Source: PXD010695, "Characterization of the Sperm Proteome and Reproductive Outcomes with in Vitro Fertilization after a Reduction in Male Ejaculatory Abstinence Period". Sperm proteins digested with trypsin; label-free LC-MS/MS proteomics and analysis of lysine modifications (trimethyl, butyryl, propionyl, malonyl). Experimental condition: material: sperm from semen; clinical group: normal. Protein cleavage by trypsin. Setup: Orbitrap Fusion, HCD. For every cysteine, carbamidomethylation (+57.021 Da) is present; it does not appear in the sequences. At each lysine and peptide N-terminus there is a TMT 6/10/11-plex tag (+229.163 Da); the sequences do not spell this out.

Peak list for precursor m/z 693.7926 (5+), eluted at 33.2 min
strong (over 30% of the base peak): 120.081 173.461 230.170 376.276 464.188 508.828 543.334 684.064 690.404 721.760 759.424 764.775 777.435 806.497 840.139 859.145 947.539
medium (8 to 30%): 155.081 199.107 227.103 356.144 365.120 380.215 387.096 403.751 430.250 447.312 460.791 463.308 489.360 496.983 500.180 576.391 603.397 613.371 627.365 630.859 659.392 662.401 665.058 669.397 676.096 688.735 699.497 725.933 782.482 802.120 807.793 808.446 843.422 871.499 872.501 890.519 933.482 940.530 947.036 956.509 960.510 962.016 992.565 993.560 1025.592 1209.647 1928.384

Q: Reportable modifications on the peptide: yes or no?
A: No.

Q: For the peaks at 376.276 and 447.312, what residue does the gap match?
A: Here the gap is 71.036, a match for alanine (A) with its residue mass of 71.037.

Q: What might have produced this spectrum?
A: EALFSLGPEELGLFEDKDKPDAK - almost certain

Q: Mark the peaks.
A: F immonium at 120.08, int GP at 155.08, int PE-CO at 199.11, int PE at 227.10, cleaved tag at 230.17, int PEE at 356.14, y1 at 376.28, b2 at 430.25, y2 at 447.31, y7³⁺ at 496.98, y5²⁺ at 508.83, b3 at 543.33, y10³⁺ at 627.37, y4 at 659.39, y11³⁺ at 665.06, y12³⁺ at 684.06, b4 at 690.40, y13³⁺ at 721.76, b5-H2O at 759.42, y14³⁺ at 764.78, b5 at 777.44, y15³⁺ at 807.79, y16³⁺ at 840.14, y17³⁺ at 859.15, b6-H2O at 872.50, b6 at 890.52, b7 at 947.54, y12²⁺ at 1025.59

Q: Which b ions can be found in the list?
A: b2, b3, b4, b5, b6 and b7.

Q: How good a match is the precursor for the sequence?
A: The error is +0.1 ppm relative to the theoretical m/z of 693.7925.

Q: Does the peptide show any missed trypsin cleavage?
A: Cleavage did not occur after K17; the total is 1.

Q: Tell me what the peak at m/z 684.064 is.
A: Ion: y12³⁺. m/z: 684.064. Corresponds to the last 12 residues (GLFEDKDKPDAK), charge 3+.